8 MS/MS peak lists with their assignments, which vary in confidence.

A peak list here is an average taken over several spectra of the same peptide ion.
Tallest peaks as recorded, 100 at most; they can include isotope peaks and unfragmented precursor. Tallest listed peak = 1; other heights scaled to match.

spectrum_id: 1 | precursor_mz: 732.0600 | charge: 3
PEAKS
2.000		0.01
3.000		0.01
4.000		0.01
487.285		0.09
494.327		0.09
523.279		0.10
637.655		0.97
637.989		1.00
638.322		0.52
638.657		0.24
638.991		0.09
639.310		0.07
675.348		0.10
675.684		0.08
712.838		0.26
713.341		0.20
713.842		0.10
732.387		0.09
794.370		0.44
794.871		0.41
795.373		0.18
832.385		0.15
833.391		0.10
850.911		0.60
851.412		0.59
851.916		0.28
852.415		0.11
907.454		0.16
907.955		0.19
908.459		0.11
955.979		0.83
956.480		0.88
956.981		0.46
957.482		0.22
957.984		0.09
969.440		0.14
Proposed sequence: LGIPIIYGIDAVHGHN[Deamidated]NVYK
Conf.: leaning, 70%
Also possible: LGIPIIYGIDAVHGHNN[Deamidated]VYK [doubtful, 20%]
Annotation, taking the likeliest candidate: 487.285 is PIIY internal | 494.327 is b5 | 523.279 is y4 | 637.655 is y17+++ | 637.989 is y17+++ 13C | 638.322 is y17+++ 13C2 | 638.657 is y17+++ 13C3 | 675.348 is y18+++ | 675.684 is y18+++ 13C | 712.838 is y13++ | 713.341 is y13++ 13C | 713.842 is y13++ 13C2 | 794.370 is y14++ | 794.871 is y14++ 13C | 795.373 is y14++ 13C2 | 832.385 is y7 | 833.391 is y7 13C | 850.911 is y15++ | 851.412 is y15++ 13C | 851.916 is y15++ 13C2 | 852.415 is y15++ 13C3 | 907.454 is y16++ | 907.955 is y16++ 13C | 908.459 is y16++ 13C2 | 955.979 is y17++ | 956.480 is y17++ 13C | 956.981 is y17++ 13C2 | 957.482 is y17++ 13C3 | 969.440 is y8

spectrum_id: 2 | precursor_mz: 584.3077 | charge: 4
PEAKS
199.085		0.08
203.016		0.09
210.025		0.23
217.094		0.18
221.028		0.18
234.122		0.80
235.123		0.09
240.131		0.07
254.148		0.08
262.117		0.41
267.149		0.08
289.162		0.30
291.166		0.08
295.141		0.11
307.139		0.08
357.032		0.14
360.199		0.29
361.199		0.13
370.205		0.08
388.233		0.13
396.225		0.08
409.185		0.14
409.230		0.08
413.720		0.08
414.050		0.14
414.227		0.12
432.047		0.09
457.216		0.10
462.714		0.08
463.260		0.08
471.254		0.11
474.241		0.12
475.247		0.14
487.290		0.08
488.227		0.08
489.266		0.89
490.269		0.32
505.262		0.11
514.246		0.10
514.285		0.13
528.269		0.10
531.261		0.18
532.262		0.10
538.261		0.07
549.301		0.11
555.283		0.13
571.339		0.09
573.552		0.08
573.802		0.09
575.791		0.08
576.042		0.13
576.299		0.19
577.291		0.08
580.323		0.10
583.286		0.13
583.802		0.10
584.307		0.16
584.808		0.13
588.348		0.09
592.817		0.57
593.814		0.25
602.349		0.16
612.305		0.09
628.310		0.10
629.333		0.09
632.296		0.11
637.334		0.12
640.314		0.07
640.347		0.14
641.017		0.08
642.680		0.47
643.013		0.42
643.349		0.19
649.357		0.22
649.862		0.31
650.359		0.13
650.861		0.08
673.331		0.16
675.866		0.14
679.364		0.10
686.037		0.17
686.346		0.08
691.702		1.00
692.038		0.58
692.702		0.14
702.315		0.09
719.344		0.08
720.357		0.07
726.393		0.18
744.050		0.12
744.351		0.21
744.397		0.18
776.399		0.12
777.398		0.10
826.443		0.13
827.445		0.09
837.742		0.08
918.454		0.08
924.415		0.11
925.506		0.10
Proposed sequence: NFFSEKGNILSATVSHIPGTSK
Conf.: confident, 99%
Annotation: 234.122 is a2 | 235.123 is a2 13C | 262.117 is b2 | 267.149 is FF-CO internal | 295.141 is FF internal | 370.205 is y7++ | 409.185 is b3 | 413.720 is y8++ | 462.714 is b8++ | 463.260 is y9++ | 471.254 is y5-H2O | 489.266 is y5 | 490.269 is y5 13C | 505.262 is y10-NH3++ | 549.301 is y11++ | 575.791 is b10++ | 584.307 is prec++++ | 592.817 is y12++ | 602.349 is y6 | 640.347 is y13-H2O++ | 642.680 is y19+++ | 643.013 is y19+++ 13C | 643.349 is y19+++ 13C2 | 649.357 is y13++ | 649.862 is y13++ 13C | 650.359 is y13++ 13C2 | 650.861 is y13++ 13C3 | 691.702 is y20+++ | 692.038 is y20+++ 13C | 826.443 is y8 | 827.445 is y8 13C | 924.415 is b8 | 925.506 is y9

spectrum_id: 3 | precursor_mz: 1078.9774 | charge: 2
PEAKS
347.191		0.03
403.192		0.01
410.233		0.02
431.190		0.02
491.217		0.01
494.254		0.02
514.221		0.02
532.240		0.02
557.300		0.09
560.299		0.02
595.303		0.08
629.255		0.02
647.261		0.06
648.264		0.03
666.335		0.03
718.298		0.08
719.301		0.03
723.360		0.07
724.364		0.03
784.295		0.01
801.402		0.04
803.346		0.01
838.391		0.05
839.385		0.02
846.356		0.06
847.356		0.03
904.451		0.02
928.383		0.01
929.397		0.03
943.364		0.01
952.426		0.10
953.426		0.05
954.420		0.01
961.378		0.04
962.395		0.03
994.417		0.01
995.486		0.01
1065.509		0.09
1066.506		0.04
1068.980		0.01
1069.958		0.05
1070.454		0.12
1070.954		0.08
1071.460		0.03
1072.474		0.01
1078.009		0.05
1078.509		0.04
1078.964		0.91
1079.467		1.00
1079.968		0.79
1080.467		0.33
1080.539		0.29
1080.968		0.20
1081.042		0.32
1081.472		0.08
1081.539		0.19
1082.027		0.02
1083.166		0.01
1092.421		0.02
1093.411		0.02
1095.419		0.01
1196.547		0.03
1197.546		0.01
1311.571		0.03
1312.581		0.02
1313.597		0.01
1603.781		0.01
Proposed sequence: LGMETDAQDMLNDGATFEAK
Conf.: confident, 99%
Annotation: 347.191 is y3 | 403.192 is a4 | 431.190 is b4 | 494.254 is y4 | 514.221 is b5-H2O | 532.240 is b5 | 595.303 is y5 | 629.255 is b6-H2O | 647.261 is b6 | 648.264 is b6 13C | 666.335 is y6 | 718.298 is b7 | 719.301 is b7 13C | 723.360 is y7 | 724.364 is y7 13C | 838.391 is y8 | 839.385 is y8 13C | 846.356 is b8 | 847.356 is b8 13C | 928.383 is y17++ | 943.364 is b9-H2O | 952.426 is y9 | 953.426 is y9 13C | 954.420 is y9 13C2 | 961.378 is b9 | 962.395 is b9 13C | 1065.509 is y10 | 1066.506 is y10 13C | 1069.958 is prec-H2O++ | 1070.454 is prec-NH3++ | 1070.954 is prec-NH3++ 13C | 1071.460 is prec-NH3++ 13C2 | 1078.964 is prec++ | 1079.467 is prec++ 13C | 1079.968 is prec++ 13C2 | 1080.467 is prec++ 13C3 | 1092.421 is b10 | 1093.411 is b10 13C | 1196.547 is y11 | 1197.546 is y11 13C | 1311.571 is y12 | 1312.581 is y12 13C | 1313.597 is y12 13C2

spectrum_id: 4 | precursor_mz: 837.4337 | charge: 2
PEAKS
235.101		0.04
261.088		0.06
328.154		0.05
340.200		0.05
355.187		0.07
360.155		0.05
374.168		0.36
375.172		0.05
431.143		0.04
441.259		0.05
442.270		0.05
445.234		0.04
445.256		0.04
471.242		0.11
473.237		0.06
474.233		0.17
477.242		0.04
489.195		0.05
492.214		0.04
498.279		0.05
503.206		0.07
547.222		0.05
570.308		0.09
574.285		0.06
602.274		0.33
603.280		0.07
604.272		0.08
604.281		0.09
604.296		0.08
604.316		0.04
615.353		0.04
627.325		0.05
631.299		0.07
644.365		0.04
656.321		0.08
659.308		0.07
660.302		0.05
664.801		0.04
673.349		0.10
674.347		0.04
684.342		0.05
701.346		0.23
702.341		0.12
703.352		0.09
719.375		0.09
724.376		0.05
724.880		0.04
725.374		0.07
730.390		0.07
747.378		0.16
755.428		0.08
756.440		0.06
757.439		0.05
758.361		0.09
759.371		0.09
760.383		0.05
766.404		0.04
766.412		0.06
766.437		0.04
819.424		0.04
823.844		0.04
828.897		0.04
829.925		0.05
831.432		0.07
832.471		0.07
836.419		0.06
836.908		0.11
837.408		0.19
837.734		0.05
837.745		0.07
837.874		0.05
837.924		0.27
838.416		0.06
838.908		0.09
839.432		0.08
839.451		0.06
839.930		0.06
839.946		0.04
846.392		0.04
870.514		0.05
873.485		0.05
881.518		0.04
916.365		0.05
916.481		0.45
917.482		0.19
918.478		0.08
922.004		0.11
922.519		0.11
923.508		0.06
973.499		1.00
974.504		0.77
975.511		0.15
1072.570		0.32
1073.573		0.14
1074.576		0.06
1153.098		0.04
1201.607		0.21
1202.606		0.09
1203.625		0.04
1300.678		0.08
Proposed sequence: MELVEVGPSMDLVVR
Conf.: confident, 99%
Annotation: 261.088 is b2 | 360.155 is MDL internal | 374.168 is b3 | 375.172 is b3 13C | 441.259 is LVEV internal | 471.242 is ELVE internal | 473.237 is b4 | 574.285 is a5 | 602.274 is b5 | 603.280 is b5 13C | 673.349 is a6 | 674.347 is a6 13C | 701.346 is b6 | 702.341 is b6 13C | 703.352 is b6 13C2 | 758.361 is b7 | 819.424 is y7 | 916.481 is y8 | 917.482 is y8 13C | 918.478 is y8 13C2 | 973.499 is y9 | 974.504 is y9 13C | 975.511 is y9 13C2 | 1072.570 is y10 | 1073.573 is y10 13C | 1074.576 is y10 13C2 | 1201.607 is y11 | 1202.606 is y11 13C | 1203.625 is y11 13C2 | 1300.678 is y12

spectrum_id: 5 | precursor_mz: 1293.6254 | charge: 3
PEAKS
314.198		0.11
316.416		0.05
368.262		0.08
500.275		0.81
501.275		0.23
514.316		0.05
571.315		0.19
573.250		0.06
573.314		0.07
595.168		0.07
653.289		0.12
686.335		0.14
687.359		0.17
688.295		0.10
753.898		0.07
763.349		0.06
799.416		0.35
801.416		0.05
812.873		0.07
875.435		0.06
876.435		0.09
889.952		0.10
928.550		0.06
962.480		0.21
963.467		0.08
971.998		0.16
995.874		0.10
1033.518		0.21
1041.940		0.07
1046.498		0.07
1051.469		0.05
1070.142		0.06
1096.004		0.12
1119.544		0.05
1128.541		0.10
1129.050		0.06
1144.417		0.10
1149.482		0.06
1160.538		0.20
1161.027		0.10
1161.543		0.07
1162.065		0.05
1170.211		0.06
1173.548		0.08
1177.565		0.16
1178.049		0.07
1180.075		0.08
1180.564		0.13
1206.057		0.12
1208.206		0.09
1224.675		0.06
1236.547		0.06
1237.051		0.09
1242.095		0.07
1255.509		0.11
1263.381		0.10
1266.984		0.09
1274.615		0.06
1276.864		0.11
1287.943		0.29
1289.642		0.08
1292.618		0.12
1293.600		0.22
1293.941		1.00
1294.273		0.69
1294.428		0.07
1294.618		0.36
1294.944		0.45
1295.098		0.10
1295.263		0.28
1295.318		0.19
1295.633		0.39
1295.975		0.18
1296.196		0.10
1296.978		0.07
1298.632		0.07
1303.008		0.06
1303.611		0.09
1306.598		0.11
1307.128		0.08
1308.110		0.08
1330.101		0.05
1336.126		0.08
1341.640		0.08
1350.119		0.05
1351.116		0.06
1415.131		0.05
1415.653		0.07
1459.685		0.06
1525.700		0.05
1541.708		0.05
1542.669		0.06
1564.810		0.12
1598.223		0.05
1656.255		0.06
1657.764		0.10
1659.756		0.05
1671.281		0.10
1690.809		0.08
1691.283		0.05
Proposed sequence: LVTVEEGFPQHGIGAEIC[Carbamidomethyl]MSVVEESFAYLDAPVER
Conf.: fairly confident, 90%
Annotation: 314.198 is b3 | 500.275 is y4 | 501.275 is y4 13C | 571.315 is y5 | 686.335 is y6 | 763.349 is y13++ | 799.416 is y7 | 812.873 is y14++ | 875.435 is b8 | 962.480 is y8 | 963.467 is y8 13C | 1033.518 is y9 | 1051.469 is y18++ | 1177.565 is b22++ | 1178.049 is b22++ 13C | 1180.564 is y10 | 1236.547 is y22++ | 1237.051 is y22++ 13C | 1242.095 is b23++ | 1287.943 is prec-NH3+++ | 1293.600 is prec+++ | 1306.598 is b24++ | 1350.119 is b25++ | 1415.131 is b26-NH3++ | 1415.653 is b26-NH3++ 13C | 1525.700 is y13

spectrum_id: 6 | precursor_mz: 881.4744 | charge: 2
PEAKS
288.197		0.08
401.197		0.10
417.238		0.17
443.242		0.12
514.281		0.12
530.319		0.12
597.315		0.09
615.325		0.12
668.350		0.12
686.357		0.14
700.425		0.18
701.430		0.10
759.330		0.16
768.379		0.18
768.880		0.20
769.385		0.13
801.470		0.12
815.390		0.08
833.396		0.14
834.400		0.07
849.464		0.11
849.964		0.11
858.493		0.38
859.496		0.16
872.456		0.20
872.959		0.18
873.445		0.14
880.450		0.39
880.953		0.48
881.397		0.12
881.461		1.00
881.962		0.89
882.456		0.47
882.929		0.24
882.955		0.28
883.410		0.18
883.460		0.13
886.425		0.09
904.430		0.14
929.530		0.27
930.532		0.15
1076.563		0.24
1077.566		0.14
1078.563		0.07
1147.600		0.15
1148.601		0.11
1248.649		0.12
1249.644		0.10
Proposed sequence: LISEATAM[Oxidation]AGTGLIELR
Conf.: confident, 99%
Annotation: 288.197 is y2 | 401.197 is ISEA internal | 417.238 is y3 | 443.242 is b4 | 514.281 is b5 | 530.319 is y4 | 597.315 is b6-H2O | 615.325 is b6 | 668.350 is b7-H2O | 686.357 is b7 | 700.425 is y6 | 701.430 is y6 13C | 768.379 is y15++ | 768.880 is y15++ 13C | 769.385 is y15++ 13C2 | 801.470 is y7 | 815.390 is b8-H2O | 833.396 is b8 | 834.400 is b8 13C | 849.464 is prec-CH4SO++ | 849.964 is prec-CH4SO++ 13C | 858.493 is y8 | 859.496 is y8 13C | 872.456 is prec-H2O++ | 872.959 is prec-H2O++ 13C | 881.461 is prec++ | 881.962 is prec++ 13C | 882.456 is prec++ 13C2 | 882.955 is prec++ 13C3 | 886.425 is b9-H2O | 904.430 is b9 | 929.530 is y9 | 930.532 is y9 13C | 1076.563 is y10 | 1077.566 is y10 13C | 1078.563 is y10 13C2 | 1147.600 is y11 | 1148.601 is y11 13C | 1248.649 is y12 | 1249.644 is y12 13C

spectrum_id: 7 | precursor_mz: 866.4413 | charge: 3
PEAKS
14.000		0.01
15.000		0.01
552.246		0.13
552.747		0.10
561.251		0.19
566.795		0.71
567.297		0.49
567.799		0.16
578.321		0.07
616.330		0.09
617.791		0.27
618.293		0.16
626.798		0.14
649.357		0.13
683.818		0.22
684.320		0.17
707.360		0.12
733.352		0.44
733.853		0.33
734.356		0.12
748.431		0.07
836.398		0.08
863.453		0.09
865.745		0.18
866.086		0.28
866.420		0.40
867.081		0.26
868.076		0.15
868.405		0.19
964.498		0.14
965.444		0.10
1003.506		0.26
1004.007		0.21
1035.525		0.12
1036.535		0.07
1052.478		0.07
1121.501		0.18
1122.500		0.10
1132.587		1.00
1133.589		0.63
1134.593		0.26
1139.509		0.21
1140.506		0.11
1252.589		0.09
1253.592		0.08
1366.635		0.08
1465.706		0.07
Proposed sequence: LPQPAAEEESSINVPATDVFEVVR
Conf.: confident, 98%
Annotation: 566.795 is y10++ | 567.297 is y10++ 13C | 567.799 is y10++ 13C2 | 578.321 is b6 | 616.330 is y11++ | 649.357 is y5 | 707.360 is b7 | 748.431 is y6 | 836.398 is b8 | 863.453 is y7 | 866.420 is prec+++ | 964.498 is y8 | 965.444 is b9 | 1035.525 is y9 | 1036.535 is y9 13C | 1052.478 is b10 | 1121.501 is b11-H2O | 1122.500 is b11-H2O 13C | 1132.587 is y10 | 1133.589 is y10 13C | 1134.593 is y10 13C2 | 1139.509 is b11 | 1140.506 is b11 13C | 1252.589 is b12 | 1253.592 is b12 13C | 1366.635 is b13 | 1465.706 is b14

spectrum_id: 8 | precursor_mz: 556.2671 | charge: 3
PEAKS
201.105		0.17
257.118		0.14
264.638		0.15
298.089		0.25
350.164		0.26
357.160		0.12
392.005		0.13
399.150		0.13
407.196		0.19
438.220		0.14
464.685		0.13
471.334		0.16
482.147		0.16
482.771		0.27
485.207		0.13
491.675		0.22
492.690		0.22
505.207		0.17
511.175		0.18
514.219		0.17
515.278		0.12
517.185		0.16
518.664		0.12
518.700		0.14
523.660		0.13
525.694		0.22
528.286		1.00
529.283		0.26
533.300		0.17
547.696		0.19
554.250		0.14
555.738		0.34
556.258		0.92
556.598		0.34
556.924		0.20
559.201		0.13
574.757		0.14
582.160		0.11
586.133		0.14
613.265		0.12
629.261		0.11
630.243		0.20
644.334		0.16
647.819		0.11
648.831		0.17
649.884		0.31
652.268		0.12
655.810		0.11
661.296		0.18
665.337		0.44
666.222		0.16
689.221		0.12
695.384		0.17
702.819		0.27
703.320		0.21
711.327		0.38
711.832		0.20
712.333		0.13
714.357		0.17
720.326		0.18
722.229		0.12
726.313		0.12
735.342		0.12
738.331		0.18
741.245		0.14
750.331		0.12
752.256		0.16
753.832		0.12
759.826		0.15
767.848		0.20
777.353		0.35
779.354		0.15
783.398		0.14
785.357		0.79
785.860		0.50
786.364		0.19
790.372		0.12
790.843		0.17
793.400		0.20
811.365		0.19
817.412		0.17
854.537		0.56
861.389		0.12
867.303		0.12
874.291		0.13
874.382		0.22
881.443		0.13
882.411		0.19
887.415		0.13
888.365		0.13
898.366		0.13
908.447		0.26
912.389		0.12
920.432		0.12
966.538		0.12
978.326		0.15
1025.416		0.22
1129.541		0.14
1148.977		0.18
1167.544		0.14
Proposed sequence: PMQQQFNQHPQQR
Conf.: confident, 99%
Annotation: 201.105 is a2 | 264.638 is y4++ | 357.160 is b3 | 485.207 is b4 | 528.286 is y4 | 529.283 is y4 13C | 556.258 is prec+++ | 556.598 is prec+++ 13C | 556.924 is prec+++ 13C2 | 613.265 is b5 | 655.810 is y10++ | 665.337 is y5 | 711.327 is y11-NH3++ | 711.832 is y11-NH3++ 13C | 712.333 is y11-NH3++ 13C2 | 738.331 is b12-NH3++ | 785.357 is y12++ | 785.860 is y12++ 13C | 786.364 is y12++ 13C2 | 793.400 is y6 | 874.382 is b7

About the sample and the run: The specimen is from Zea mays. Fragmentation method: CID.